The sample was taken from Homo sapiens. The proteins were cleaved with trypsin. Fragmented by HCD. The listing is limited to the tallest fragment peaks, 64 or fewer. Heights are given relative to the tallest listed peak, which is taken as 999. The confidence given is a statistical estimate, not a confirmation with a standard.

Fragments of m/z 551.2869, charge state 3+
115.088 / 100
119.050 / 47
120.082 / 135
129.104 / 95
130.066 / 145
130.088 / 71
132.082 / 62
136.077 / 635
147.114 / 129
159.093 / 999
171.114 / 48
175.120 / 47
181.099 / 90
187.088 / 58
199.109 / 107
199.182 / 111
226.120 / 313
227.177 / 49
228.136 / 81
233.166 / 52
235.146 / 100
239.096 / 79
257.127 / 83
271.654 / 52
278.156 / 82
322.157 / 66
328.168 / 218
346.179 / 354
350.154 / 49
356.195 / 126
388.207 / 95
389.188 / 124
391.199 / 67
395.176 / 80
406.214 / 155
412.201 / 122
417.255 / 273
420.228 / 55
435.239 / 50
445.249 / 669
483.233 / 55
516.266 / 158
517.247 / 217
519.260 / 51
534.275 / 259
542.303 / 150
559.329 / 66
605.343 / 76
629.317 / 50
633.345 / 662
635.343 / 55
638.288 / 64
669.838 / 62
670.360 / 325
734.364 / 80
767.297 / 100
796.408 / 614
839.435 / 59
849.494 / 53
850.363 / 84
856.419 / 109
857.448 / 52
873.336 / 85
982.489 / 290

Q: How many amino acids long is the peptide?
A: Length: 13 residues.

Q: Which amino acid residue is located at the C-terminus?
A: Lysine, written K.

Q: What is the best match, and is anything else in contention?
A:
1. PTFVPQWYVQQMK (prob. 0.99)

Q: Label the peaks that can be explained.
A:
  120.082 immonium F
  129.104 y(1)-H2O
  130.088 y(1)-NH3
  136.077 immonium Y
  147.114 y(1)
  159.093 immonium W
  171.114 a(2)
  181.099 b(2)-H2O
  199.109 b(2)
  226.120 internal PQ
  228.136 internal VQ
  257.127 internal QQ
  278.156 y(2)
  322.157 internal WY-CO
  328.168 b(3)-H2O
  346.179 b(3)
  350.154 internal WY
  356.195 internal VQQ
  388.207 y(3)-H2O
  389.188 y(3)-NH3
  391.199 internal YVQ
  406.214 y(3)
  412.201 internal PQW
  417.255 a(4)
  445.249 b(4)
  483.233 y(7)-NH3++
  516.266 y(4)-H2O
  517.247 y(4)-NH3
  519.260 internal YVQQ
  534.275 y(4)
  542.303 b(5)
  633.345 y(5)
  670.360 b(6)
  796.408 y(6)
  982.489 y(7)

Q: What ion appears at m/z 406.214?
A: Ion y(3) is the peak at m/z 406.214: the last 3 residues (QMK), charge 1+.